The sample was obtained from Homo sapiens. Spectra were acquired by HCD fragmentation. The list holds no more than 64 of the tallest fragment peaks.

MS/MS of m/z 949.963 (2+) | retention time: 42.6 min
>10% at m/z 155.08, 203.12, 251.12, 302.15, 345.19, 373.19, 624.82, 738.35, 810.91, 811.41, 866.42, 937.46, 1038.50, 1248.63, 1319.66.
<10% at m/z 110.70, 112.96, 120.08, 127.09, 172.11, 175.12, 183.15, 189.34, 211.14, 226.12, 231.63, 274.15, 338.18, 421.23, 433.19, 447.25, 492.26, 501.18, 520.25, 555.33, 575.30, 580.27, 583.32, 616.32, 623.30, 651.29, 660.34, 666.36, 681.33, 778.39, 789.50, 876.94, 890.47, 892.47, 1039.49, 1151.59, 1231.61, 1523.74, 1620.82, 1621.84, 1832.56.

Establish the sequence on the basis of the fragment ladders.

For precursor m/z 949.963 and charge 2+: neutral mass 1897.911 Da.

y series, C-terminal residue first, counted from water plus a proton (19.018):
y1 175.12: +156.10 = R
y2 338.18: +163.06 = Y
y(n) 681.33: +343.15 = an unread stretch
y(n) 738.35: +57.02 = G
y(n) 866.42: +128.07 = Q
y(n) 937.46: +71.04 = A
y(n) 1038.50: +101.04 = T
y(n) 1151.59: +113.09 = L/I
y(n) 1248.63: +97.04 = P
y(n) 1319.66: +71.03 = A
y(n) 1523.74: +204.08 = a gap that could be F + G
Between the last y ion and the whole peptide (MH+): 375.18 = an unread stretch

b ladder, starting at 1.007 for a proton, read from the N-terminus:
b(n) 433.19: +432.18 = an unread stretch
b(n) 580.27: +147.08 = F
b(n) 651.29: +71.02 = A

From b 433.19, y 1523.74 and the neutral mass: 57.00 = G

That gives [375.18 Da]GFAPLTAQG[343.15 Da]YR; these steps do not settle the rest. L stands for leucine or isoleucine, which have the same mass.

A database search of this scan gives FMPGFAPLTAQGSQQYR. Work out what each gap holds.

- FMP: calculated 375.162, observed 375.18
- SQQ: calculated 343.149, observed 343.15
Peptide mass: 1897.915 Da (calculated).

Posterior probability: 99%
Assignments: 1248.63 is y11, 811.41 is y15^2+i, 810.91 is y15^2, 302.15 is int PGF, 373.19 is int PGFA, 1319.66 is y12, 624.82 is y11^2, 738.35 is y6, 1038.50 is y9, 937.46 is y8, 866.42 is y7, 155.08 is int PG, 251.12 is a2, 1523.74 is y14, 660.34 is y12^2, 1231.61 is y11-NH3, 120.08 is immonium F, 583.32 is int PGFAPL, 651.29 is b6, 1151.59 is y10, 1620.82 is y15, 681.33 is y5, 338.18 is y2, 580.27 is b5, 433.19 is b4, 616.32 is y11-NH3^2, 623.30 is a6, 175.12 is y1, 183.15 is int PL-CO, 211.14 is int PL, 127.09 is int PG-CO